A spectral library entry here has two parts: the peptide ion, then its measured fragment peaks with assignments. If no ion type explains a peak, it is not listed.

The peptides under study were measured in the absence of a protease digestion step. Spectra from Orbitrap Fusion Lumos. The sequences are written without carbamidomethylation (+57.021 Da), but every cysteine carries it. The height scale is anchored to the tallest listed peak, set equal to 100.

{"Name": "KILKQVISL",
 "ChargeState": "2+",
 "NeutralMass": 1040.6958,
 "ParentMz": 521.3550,
 "peak_list": [[101.071, 3, "Imm-Q"], [101.107, 3, "a1"], [132.102, 15, "y1"], [201.123, 14, "y2-H2O"], [219.133, 72, "y2"], [224.175, 3, "b2-H2O"], [242.185, 11, "b2"], [327.274, 3, "a3"], [332.216, 3, "y3"], [337.259, 3, "b3-H2O"], [338.243, 3, "b3-NH3"], [341.218, 3, "internal-QVI"], [347.235, 4, "b6-NH3++"], [355.269, 13, "b3"], [355.748, 7, "b6++"], [356.228, 4, "internal-KQV"], [447.294, 4, "b8-NH3++"], [469.312, 17, "internal-LKQV"], [483.327, 3, "internal-ILKQ"], [483.363, 6, "b4"], [559.339, 3, "y5"], [593.412, 4, "b5-H2O"], [611.420, 7, "b5"], [669.427, 6, "y6-H2O"], [682.493, 30, "a6"], [687.440, 9, "y6"], [692.481, 5, "b6-H2O"], [693.467, 6, "b6-NH3"], [710.490, 47, "b6"], [782.517, 3, "y7-H2O"], [795.578, 94, "a7"], [800.523, 39, "y7"], [805.567, 4, "b7-H2O"], [806.550, 9, "b7-NH3"], [823.574, 100, "b7"], [882.609, 16, "a8"], [892.599, 3, "b8-H2O"], [910.605, 20, "b8"], [913.607, 16, "y8"], [1041.698, 69, "parent"]]}
Confidence in the match: 99%